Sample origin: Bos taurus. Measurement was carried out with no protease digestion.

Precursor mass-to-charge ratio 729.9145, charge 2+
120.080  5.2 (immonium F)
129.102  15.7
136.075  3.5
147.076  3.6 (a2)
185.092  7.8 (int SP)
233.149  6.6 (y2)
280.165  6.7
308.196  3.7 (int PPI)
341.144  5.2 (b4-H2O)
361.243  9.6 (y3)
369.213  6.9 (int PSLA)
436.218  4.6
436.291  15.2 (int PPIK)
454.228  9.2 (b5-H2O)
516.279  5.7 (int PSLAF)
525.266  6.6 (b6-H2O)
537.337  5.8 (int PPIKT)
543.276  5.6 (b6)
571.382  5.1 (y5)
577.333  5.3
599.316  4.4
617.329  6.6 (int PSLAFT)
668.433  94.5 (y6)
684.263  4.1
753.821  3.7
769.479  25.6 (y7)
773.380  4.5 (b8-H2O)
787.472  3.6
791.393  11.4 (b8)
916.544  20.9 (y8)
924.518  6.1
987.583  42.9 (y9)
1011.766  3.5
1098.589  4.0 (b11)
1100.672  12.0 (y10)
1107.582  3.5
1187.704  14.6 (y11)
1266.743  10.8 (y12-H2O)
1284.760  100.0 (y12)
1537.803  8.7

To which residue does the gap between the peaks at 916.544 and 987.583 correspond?
The residue mass of alanine (A) is 71.037, which matches the gap of 71.039.

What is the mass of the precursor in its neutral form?
Subtract 1.00728 from the m/z and multiply the result by 2: 1457.814 Da.

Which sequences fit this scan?
  SSPSLAFTPPIKTL: very high